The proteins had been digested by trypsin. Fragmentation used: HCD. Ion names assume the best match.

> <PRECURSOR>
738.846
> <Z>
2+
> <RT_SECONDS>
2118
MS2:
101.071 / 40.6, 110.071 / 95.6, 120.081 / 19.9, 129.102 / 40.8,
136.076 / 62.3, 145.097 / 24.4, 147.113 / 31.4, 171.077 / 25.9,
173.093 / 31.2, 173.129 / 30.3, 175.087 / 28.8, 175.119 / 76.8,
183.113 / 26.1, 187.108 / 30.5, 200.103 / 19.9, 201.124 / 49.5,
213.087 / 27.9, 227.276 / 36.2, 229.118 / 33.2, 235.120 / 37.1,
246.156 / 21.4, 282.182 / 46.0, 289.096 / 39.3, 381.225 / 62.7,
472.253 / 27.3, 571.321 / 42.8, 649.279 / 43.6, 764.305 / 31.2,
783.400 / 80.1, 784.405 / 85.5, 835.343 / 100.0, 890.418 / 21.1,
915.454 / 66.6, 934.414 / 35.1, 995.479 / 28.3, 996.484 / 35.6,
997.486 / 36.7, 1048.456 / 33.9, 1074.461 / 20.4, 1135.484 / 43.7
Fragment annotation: y1 at 175.119 | y5 at 649.279 | y6 at 764.305 | y7 at 835.343 | y8 at 934.414 | y9 at 1048.456 | y10 at 1135.484 | b2 at 229.118 | a2 at 201.124
Possible identities: {"LDLSNVADTEEDR": "confident, 99%"}
Mods: none
Calculated monoisotopic mass: 1475.6740 Da
Intensity explained: 27%
Cleavages seen: 8 of 12
Order not shown by the fragments: L1-D2, T9-D12